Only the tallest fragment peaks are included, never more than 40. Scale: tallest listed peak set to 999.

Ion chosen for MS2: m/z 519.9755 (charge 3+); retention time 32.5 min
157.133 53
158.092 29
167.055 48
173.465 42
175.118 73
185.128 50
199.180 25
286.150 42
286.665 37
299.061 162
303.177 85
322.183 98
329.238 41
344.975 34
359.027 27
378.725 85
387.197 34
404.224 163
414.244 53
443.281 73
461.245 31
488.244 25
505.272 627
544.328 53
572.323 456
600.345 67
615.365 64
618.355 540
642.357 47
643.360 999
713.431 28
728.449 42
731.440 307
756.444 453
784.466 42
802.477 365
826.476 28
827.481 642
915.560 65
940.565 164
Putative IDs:
* [+229.1629]-VNQ[+0.9840]AIALLTTGAR (90%)
* [+229.1629]-VN[+0.9840]QAIALLTTGAR (10%)
The fragments leave the site open.
Mods: a TMT 6/10/11-plex tag on the N-terminus and deamidation on Q3
Molecular formula: C65[13C]4H121N18[15N]O21
Calculated monoisotopic mass: 1556.9089 Da
Mass error: -2.7 ppm
Matched intensity: 89%
Cleavages seen: 11 of 12
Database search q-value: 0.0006
From protein: 40S ribosomal protein s5-like protein (CTHT_0015350, G0S1Z0)
Residues: 155-167
Peaks accounted for for the first candidate:
157.133 53 int(AI-CO)
158.092 29 y1-NH3
167.055 48 unassigned
173.465 42 unassigned
175.118 73 y1
185.128 50 int(AI)
199.180 25 unassigned
286.150 42 y3-NH3
286.665 37 unassigned
299.061 162 unassigned
303.177 85 y3
322.183 98 unassigned
329.238 41 b1
344.975 34 unassigned
359.027 27 unassigned
378.725 85 unassigned
387.197 34 y4-NH3
404.224 163 y4
414.244 53 unassigned
443.281 73 b2
461.245 31 unassigned
488.244 25 y5-NH3
505.272 627 y5
544.328 53 a3
572.323 456 b3
600.345 67 y6-H2O
615.365 64 a4
618.355 540 y6
642.357 47 unassigned
643.360 999 b4
713.431 28 y7-H2O
728.449 42 a5
731.440 307 y7
756.444 453 b5
784.466 42 y8-H2O
802.477 365 y8
826.476 28 unassigned
827.481 642 b6
915.560 65 y9
940.565 164 b7

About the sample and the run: The sample originates from Thermochaetoides thermophila. The sample was digested using trypsin. The measurements used Q Exactive Plus as the mass spectrometer and HCD for fragmentation.